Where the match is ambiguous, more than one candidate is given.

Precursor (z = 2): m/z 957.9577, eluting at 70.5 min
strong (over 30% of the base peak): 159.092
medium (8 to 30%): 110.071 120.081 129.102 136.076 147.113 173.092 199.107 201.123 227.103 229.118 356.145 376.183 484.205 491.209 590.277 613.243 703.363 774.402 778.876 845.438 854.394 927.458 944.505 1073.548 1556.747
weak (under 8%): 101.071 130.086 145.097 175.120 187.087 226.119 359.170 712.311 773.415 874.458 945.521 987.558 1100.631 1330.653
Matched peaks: y1 at 147.113, y3 at 376.183, y4 at 491.209, y5 at 590.277, y6 at 703.363, y7 at 774.402, y8 at 845.438, y9 at 944.505, y10 at 1073.548, y12 at 1330.653, y14 at 1556.747, y14^2+ at 778.876, b2 at 173.092, b3 at 359.170, y1-H2O at 129.102, y1-NH3 at 130.086, a2 at 145.097, internal PE-CO at 199.107, internal EV-CO at 201.123, internal PE at 227.103, internal EV at 229.118, internal PEE at 356.145, internal PEEQ at 484.205, internal PEEQE at 613.243, internal PEEQEV at 712.311, imm. Q at 101.071, imm. W at 159.092
Potential peptides:
1. TAWPEEQEVAAIVDNDK | high
Theoretical neutral mass: 1913.9007 Da
Precursor error: +0.1 ppm
Matched intensity: 78%
Cleavages seen: 12 of 16
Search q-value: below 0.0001
Protein match: Eukaryotic translation initiation factor 3 subunit L (eIF3l, Q9VTU4)
Protein positions: 80-96

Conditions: The sample was obtained from Drosophila melanogaster. The sample was digested using trypsin. The instrument in this experiment was Q Exactive; ions were fragmented by HCD.